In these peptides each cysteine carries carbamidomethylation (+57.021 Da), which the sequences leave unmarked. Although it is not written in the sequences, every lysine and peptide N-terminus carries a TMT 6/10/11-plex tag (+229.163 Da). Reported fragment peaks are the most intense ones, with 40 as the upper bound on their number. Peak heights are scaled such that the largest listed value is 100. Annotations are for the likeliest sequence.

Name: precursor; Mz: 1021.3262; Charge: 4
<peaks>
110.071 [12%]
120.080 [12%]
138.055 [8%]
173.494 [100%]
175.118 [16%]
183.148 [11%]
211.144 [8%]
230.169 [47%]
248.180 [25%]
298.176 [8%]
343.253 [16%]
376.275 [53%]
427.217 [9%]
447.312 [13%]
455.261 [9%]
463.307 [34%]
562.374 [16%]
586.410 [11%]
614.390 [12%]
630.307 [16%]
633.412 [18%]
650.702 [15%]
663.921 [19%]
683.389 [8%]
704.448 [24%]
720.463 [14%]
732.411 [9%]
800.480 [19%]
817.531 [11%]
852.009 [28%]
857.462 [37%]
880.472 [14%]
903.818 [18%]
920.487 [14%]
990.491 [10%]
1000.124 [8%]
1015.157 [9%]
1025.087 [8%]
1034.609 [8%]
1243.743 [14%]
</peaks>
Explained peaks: 110.071 [immonium H]; 120.080 [immonium F]; 230.169 [cleaved tag]; 298.176 [internal PIS]; 376.275 [y_1]; 427.217 [internal PISE]; 463.307 [y_2]; 562.374 [y_3]; 614.390 [b_7^2]; 633.412 [y_4]; 663.921 [b_8^2]; 683.389 [b_14^3]; 704.448 [y_5]; 720.463 [b_9^2]; 732.411 [b_15^3]; 817.531 [y_6]; 1243.743 [y_10]
What it could be:
1. VLKEVEAVIPDHCVFASNTSALPISEIAAVSK [90%]
Modified residues: only the fixed ones; Precursor error: +0.4 ppm; Bonds covered: 12 of 31; Precursor neutral mass: 4081.276 Da

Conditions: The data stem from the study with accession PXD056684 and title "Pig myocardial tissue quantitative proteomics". Sampled organism(s): Sus scrofa domesticus. The sample: strain: Large White; material: myocardial tissue. The protein sample was treated with trypsin for digestion. Instrument and fragmentation method: Orbitrap Fusion, HCD.